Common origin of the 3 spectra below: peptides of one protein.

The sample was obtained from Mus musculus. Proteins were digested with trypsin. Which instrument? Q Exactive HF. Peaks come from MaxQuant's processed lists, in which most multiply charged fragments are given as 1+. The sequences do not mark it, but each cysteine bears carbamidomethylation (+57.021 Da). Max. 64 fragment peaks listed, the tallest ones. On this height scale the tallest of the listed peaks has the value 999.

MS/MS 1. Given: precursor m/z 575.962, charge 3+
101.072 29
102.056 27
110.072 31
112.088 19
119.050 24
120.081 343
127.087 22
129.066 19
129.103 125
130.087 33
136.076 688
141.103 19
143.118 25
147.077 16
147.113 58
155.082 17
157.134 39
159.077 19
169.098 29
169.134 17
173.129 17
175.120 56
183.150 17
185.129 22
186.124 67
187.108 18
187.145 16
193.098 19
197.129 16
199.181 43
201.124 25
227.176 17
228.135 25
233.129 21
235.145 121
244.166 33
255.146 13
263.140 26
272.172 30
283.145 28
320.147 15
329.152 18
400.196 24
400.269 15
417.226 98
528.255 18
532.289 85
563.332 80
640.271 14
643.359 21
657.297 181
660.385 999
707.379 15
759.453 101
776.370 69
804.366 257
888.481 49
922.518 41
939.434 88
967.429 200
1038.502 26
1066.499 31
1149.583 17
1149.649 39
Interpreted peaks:
- 147.113: y1 +K
- 244.166: y2 +P
- 400.269: y3 +R
- 563.332: y4 +Y
- 660.385: y5 +P
- 759.453: y6 +V
- 922.518: y7 +Y
- 400.196: b3 +QRD
- 528.255: b4 +Q
- 657.297: b5 +E
- 329.152: b5 2+
- 804.366: b6 +F
- 967.429: b7 +Y
- 1066.499: b8 +V
- 129.103: y1-H2O
- 130.087: y1-NH3
- 643.359: y5-NH3
- 640.271: b5-NH3
- 320.147: b5-H2O 2+
- 101.072: a1
- 776.370: a6
- 939.434: a7
- 1038.502: a8
- 169.134: int. VP-CO
- 197.129: int. VP
- 235.145: int. YV-CO
- 263.140: int. YV
- 417.226: int. PYR
- 102.056: imm. E
- 112.088: imm. R-NH3
- 120.081: imm. F
- 136.076: imm. Y
Hits:
  QRDQEFYVPYRPK [99%]

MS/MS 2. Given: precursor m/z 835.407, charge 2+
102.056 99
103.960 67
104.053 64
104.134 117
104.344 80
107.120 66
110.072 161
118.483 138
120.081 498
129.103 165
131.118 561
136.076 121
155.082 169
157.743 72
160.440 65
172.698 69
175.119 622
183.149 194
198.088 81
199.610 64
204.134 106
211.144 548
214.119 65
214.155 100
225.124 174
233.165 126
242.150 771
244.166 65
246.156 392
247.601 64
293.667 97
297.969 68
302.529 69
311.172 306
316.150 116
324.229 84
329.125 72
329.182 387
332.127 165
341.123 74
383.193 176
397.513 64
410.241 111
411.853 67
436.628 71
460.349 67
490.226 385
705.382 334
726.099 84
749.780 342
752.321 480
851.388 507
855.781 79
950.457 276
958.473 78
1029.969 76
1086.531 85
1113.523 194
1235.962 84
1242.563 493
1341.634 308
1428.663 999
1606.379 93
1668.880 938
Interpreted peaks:
- 175.119: y1 +R
- 490.226: y4 +EAD
- 752.321: y6 +FD
- 851.388: y7 +V
- 950.457: y8 +V
- 1113.523: y9 +Y
- 1242.563: y10 +E
- 1341.634: y11 +V
- 1428.663: y12 +S
- 242.150: b2 +LQ
- 329.182: b3 +S
- 225.124: b2-NH3
- 311.172: b3-H2O
- 410.241: b4-H2O
- 214.155: a2
- 316.150: int. SVE
- 102.056: imm. E
- 120.081: imm. F
- 136.076: imm. Y
Hits:
  LQSVEYVVFDEADR [99%]

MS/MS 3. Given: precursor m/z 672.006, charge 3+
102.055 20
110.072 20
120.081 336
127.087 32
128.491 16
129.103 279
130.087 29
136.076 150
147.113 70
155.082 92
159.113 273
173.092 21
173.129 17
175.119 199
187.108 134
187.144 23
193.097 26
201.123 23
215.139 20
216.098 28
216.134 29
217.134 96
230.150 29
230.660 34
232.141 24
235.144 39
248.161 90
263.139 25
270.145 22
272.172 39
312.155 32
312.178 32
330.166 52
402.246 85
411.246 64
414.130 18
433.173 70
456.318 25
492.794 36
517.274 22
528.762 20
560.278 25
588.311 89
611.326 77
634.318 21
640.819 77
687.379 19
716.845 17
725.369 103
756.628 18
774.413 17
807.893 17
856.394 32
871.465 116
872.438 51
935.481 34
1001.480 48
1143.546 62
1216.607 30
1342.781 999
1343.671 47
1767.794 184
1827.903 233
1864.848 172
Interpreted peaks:
- 175.119: y1 +R
- 232.141: y2 +G
- 402.246: y4 +AV
- 517.274: y5 +D
- 588.311: y6 +A
- 687.379: y7 +V
- 774.413: y8 +S
- 871.465: y9 +P
- 1827.903: y17
- 187.108: b2 +SV
- 1143.546: b10
- 270.145: b3-H2O
- 159.113: a2
- 102.055: imm. E
Hits:
  SVTLARPCEEPSVADAVGR [99%]

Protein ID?
ATP-dependent RNA helicase DDX54 (Ddx54, Q8K4L0).

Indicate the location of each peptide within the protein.
LQSVEYVVFDEADR (237-250), SVTLARPCEEPSVADAVGR (459-477), QRDQEFYVPYRPK (667-679).

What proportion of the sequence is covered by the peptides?
In residues: 46 of 874, or 5%.